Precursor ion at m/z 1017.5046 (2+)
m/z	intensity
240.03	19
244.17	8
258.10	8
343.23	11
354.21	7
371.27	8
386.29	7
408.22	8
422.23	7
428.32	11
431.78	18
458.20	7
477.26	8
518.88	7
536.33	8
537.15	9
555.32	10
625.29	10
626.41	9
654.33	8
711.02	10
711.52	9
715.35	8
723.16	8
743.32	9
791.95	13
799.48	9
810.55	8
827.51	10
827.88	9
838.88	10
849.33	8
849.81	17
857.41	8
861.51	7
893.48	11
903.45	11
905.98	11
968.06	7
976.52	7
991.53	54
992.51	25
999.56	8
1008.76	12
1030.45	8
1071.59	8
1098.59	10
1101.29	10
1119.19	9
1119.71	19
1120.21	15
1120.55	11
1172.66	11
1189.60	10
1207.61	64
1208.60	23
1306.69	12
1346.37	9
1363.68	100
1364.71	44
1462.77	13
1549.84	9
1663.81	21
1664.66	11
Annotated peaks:
1363.68 → y(14)
1207.61 → y(12)
991.53 → y(10)
1364.71 → y(14) isotope
992.51 → y(10) isotope
1208.60 → y(12) isotope
1663.81 → y(17)
240.03 → b(3)-H2O
1462.77 → y(15)
1306.69 → y(13)
1008.76 → parent-H2O 2+
1664.66 → y(17) isotope
1120.55 → y(11)
343.23 → a(4)
555.32 → b(6)-NH3
827.51 → b(9)
1189.60 → y(12)-H2O
799.48 → a(9)
711.52 → b(8)-NH3
1549.84 → y(16)
371.27 → b(4)
810.55 → b(9)-NH3
477.26 → y(5)
654.33 → b(7)-NH3
258.10 → b(3)
354.21 → b(4)-NH3
968.06 → y(20) 2+
Potential peptides:
* VSAINSVGVSEPSNESSATAK (confidence 0.99)
Mods: none
Precursor mass error: +1.6 ppm
Explained intensity: 60%
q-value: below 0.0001
Protein match: Fibronectin type III domain protein (Nmar_1047, A9A3L1)
Position in protein: 638-658
Precursor neutral mass: 2032.995 Da
Order not shown by the fragments: S2-A3, P12-S16, S17-K21

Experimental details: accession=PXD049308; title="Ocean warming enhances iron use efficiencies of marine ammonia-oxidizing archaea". The sample is from Nitrosopumilus maritimus SCM1. Sample details: strain: SCM1; material: whole cells; medium: trace metal clean medium with 1 mM ammonia. The protease here was trypsin. Acquisition instrument: Orbitrap Fusion. MS2 resolution: low (0.5 m/z tolerance).